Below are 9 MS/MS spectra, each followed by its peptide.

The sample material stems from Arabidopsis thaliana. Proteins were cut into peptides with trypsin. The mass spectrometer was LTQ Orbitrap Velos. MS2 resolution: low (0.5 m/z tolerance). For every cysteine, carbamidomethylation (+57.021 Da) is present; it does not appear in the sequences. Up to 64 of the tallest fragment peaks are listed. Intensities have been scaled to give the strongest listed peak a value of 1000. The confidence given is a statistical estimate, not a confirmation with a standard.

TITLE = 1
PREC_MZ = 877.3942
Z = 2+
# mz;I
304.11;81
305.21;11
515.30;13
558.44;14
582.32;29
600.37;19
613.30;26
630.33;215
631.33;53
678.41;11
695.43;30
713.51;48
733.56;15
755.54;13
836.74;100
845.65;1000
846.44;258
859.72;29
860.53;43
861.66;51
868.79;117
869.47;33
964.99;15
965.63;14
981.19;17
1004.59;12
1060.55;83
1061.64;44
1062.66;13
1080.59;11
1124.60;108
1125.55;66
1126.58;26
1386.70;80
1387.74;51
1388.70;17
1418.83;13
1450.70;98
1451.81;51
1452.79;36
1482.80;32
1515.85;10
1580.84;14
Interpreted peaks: 304.11 (y2); 515.30 (b5); 613.30 (b6-NH3); 630.33 (b6); 631.33 (b6+i); 713.51 (y13²⁺); 868.79 (prec-H2O²⁺); 1124.60 (y10); 1125.55 (y10+i); 1450.70 (b14); 1451.81 (b14+i); 1482.80 (y14)
Match: RDGSVDGFTPM[+15.9949]GVDER (0.90)
Theoretical neutral mass: 1752.7737 Da

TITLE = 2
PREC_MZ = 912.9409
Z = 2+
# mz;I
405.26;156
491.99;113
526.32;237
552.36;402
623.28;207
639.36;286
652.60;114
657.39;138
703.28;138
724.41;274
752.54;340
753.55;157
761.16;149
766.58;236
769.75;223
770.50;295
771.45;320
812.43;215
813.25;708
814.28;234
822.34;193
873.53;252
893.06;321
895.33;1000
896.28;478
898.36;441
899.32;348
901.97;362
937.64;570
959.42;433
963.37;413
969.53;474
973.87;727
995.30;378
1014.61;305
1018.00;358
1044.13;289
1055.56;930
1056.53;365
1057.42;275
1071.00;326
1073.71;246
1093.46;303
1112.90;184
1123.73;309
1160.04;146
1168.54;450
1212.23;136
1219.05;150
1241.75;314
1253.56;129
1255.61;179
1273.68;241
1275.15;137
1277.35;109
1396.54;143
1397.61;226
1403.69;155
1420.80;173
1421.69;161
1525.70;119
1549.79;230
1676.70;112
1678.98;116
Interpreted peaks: 405.26 (y3); 526.32 (b5-H2O); 552.36 (y4); 623.28 (y5); 639.36 (b6-H2O); 657.39 (b6); 724.41 (y6); 752.54 (b7-H2O); 753.55 (b7-H2O+i); 770.50 (b7); 813.25 (y14²⁺); 1014.61 (b9); 1055.56 (y9); 1056.53 (y9+i); 1168.54 (y10); 1255.61 (b12-H2O); 1273.68 (b12); 1420.80 (b13); 1421.69 (b13+i); 1525.70 (y13); 1549.79 (b14); 1678.98 (b15)
Match: SLVEDLLEDSTAFEEK (0.99)
Theoretical neutral mass: 1823.8677 Da

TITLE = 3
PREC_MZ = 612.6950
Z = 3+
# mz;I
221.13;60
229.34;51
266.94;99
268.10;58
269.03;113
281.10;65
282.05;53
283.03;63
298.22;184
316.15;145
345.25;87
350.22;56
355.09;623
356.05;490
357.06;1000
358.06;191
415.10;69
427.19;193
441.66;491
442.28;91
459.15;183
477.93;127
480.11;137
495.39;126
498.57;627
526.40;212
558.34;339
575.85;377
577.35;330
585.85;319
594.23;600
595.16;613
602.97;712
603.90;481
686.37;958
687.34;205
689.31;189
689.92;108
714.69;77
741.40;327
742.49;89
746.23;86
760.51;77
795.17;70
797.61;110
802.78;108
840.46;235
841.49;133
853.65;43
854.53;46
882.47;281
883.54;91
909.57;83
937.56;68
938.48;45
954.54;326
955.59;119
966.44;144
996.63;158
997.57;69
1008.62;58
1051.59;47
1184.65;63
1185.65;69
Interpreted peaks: 345.25 (y3); 441.66 (y8²⁺); 459.15 (y4); 477.93 (b9²⁺); 498.57 (y9²⁺); 526.40 (b10²⁺); 558.34 (y5); 575.85 (b11²⁺); 686.37 (y6); 687.34 (y6+i); 689.31 (b13²⁺); 741.40 (b7); 742.49 (b7+i); 746.23 (b14²⁺); 802.78 (b15²⁺); 840.46 (b8); 841.49 (b8+i); 854.53 (y16²⁺); 882.47 (y8); 883.54 (y8+i); 937.56 (b9-NH3); 938.48 (b9-NH3+i); 954.54 (b9); 955.59 (b9+i); 996.63 (y9); 997.57 (y9+i); 1051.59 (b10)
Match: KIASDLLVNPVQVNIGR (0.99)
Theoretical neutral mass: 1835.0629 Da

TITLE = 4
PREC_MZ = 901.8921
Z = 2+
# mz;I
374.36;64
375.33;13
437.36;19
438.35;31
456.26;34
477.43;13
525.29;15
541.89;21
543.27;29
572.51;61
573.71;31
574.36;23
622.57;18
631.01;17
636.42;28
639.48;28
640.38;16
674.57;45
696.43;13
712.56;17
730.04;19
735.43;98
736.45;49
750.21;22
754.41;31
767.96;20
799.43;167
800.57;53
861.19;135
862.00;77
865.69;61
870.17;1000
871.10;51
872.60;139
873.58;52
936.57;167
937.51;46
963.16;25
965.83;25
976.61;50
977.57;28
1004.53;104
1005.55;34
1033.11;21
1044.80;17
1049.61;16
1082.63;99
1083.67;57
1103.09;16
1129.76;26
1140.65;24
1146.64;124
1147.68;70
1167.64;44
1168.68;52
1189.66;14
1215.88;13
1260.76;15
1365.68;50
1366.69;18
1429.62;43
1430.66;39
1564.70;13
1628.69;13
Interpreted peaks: 374.36 (y3); 375.33 (y3+i); 438.35 (b4-H2O); 456.26 (b4); 525.29 (b5-H2O); 543.27 (b5); 636.42 (y5); 639.48 (b6-H2O); 674.57 (y11²⁺); 754.41 (b7); 799.43 (y6); 800.57 (y6+i); 936.57 (y7); 937.51 (y7+i); 976.61 (a9); 1004.53 (b9); 1005.55 (b9+i); 1146.64 (y9); 1147.68 (y9+i); 1167.64 (b10); 1429.62 (b12); 1430.66 (b12+i)
Match: [-17.0265]-QESQSNPLHYM[+15.9949]DQAR (0.99)
Theoretical neutral mass: 1801.7690 Da

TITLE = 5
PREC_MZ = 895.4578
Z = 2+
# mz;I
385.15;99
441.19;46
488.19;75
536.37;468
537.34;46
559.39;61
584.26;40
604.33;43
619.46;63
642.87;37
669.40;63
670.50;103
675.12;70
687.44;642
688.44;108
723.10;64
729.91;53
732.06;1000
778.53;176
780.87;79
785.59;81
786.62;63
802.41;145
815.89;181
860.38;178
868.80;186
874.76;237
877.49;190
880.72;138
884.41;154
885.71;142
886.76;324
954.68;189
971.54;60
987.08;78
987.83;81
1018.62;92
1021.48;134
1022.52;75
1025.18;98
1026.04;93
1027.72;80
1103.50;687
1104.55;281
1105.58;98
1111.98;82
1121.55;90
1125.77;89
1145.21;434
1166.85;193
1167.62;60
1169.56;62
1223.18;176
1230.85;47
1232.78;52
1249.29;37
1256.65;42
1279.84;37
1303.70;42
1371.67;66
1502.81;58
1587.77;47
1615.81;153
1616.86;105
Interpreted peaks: 441.19 (b4); 488.19 (y4); 536.37 (y9²⁺); 559.39 (y5); 604.33 (b5); 669.40 (y6-H2O); 670.50 (y6-NH3); 687.44 (y6); 688.44 (y6+i); 732.06 (y12²⁺); 802.41 (y7); 886.76 (prec-H2O²⁺); 971.54 (b8-NH3); 1103.50 (b9); 1104.55 (b9+i); 1169.56 (y10-NH3); 1371.67 (b12-H2O); 1502.81 (b13); 1587.77 (a14); 1615.81 (b14); 1616.86 (b14+i)
Match: [-17.0265]-QTDLYDRIDQASLLR (0.99)
Theoretical neutral mass: 1788.9006 Da

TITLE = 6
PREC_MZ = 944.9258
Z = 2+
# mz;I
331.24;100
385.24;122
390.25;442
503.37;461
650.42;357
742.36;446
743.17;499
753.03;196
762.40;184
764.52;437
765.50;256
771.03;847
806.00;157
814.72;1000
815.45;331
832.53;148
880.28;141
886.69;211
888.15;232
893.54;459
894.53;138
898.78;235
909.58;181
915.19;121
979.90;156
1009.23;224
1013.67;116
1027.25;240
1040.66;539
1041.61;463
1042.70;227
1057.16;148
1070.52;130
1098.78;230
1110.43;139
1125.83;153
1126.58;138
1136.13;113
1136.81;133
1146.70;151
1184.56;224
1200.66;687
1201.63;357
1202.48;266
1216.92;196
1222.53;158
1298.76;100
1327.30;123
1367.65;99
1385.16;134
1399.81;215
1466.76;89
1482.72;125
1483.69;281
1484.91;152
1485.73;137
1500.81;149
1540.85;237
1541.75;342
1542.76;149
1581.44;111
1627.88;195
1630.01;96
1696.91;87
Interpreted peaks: 331.24 (b3-H2O); 390.25 (y3); 503.37 (y4); 650.42 (y5); 742.36 (y11²⁺); 764.52 (y6); 765.50 (y6+i); 771.03 (y12²⁺); 814.72 (y13²⁺); 888.15 (y14²⁺); 893.54 (y7); 894.53 (y7+i); 1040.66 (y8); 1200.66 (y9); 1201.63 (y9+i); 1222.53 (b10-NH3); 1466.76 (y11-NH3); 1482.72 (b12-NH3); 1483.69 (y11); 1540.85 (y12); 1627.88 (y13 or b13); 1696.91 (b14-H2O)
Match: NFSGPWCFENFIQSR (0.99)
Theoretical neutral mass: 1887.8363 Da

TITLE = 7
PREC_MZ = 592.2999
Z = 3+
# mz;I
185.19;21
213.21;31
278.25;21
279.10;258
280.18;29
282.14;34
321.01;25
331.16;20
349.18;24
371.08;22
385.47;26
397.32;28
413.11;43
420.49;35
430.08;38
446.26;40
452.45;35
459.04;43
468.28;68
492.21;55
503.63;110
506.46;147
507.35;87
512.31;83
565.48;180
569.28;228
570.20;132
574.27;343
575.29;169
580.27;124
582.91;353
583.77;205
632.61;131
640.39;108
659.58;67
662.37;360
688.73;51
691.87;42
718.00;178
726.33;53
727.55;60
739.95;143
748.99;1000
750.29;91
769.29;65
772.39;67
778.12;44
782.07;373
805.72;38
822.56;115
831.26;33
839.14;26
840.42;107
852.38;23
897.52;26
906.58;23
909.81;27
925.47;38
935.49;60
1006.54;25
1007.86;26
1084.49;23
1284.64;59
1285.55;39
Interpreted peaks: 185.19 (b2-H2O); 331.16 (b3); 349.18 (y3); 503.63 (b9²⁺); 512.31 (y4); 569.28 (y5); 632.61 (b12²⁺); 640.39 (y6); 769.29 (y7); 822.56 (b7); 840.42 (y8); 935.49 (b8); 1006.54 (b9)
Match: TTQVTQYLAEAGYTTK (0.90)
Theoretical neutral mass: 1773.8785 Da

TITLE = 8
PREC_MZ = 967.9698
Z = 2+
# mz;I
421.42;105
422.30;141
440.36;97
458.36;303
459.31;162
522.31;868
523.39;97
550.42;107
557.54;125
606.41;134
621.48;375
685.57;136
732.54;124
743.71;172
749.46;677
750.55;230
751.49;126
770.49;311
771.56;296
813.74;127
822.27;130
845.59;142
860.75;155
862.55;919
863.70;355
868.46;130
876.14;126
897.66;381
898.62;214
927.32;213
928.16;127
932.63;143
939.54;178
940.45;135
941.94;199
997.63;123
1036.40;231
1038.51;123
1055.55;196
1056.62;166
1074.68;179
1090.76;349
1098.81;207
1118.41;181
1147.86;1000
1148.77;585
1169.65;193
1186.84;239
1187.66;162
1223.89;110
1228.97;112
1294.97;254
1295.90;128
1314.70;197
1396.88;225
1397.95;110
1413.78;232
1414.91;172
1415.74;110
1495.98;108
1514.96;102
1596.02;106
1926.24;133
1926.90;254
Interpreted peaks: 421.42 (y3); 422.30 (b3-H2O); 440.36 (b3); 522.31 (y4); 523.39 (y4+i); 621.48 (y5); 732.54 (y6-NH3); 749.46 (y6); 750.55 (y6+i); 770.49 (b6-H2O); 822.27 (y14²⁺); 845.59 (b7 or y7-NH3); 862.55 (y7); 863.70 (y7+i); 1055.55 (b9-H2O); 1056.62 (b9-H2O+i); 1090.76 (y9); 1147.86 (y10); 1148.77 (y10+i); 1169.65 (b10-NH3); 1186.84 (b10); 1187.66 (b10+i); 1294.97 (y11); 1295.90 (y11+i); 1314.70 (b11); 1396.88 (b12-NH3); 1397.95 (b12-NH3+i); 1413.78 (b12); 1414.91 (b12+i); 1495.98 (y13); 1514.96 (b13); 1596.02 (b14-H2O)
Match: EYFSNFGEVLQVTVM[+15.9949]R (0.99)
Theoretical neutral mass: 1933.9244 Da

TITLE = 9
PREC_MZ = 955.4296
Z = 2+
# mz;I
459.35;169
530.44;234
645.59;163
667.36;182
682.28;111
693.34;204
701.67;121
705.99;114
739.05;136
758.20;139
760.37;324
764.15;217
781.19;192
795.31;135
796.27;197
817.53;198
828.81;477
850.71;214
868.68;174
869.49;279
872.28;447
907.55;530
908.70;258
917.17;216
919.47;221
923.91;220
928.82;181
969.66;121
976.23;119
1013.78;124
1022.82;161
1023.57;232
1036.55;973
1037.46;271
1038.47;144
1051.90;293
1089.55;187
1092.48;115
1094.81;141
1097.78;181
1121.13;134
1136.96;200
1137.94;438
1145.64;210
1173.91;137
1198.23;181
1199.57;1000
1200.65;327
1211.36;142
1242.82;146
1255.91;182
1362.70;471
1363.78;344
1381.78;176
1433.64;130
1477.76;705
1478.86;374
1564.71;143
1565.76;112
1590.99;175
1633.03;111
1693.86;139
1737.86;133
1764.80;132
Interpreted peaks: 459.35 (y4); 530.44 (y5); 645.59 (y6); 693.34 (b6-H2O); 760.37 (y7); 869.49 (y14²⁺); 907.55 (y8); 908.70 (y8+i); 1036.55 (y9); 1037.46 (y9+i); 1199.57 (y10); 1200.65 (y10+i); 1362.70 (y11); 1363.78 (y11+i); 1433.64 (b12-H2O); 1477.76 (y12); 1478.86 (y12+i); 1564.71 (b13); 1565.76 (b13+i); 1737.86 (y14)
Match: TAFIDYYEM[+15.9949]DDALQAK (0.99)
Theoretical neutral mass: 1908.8451 Da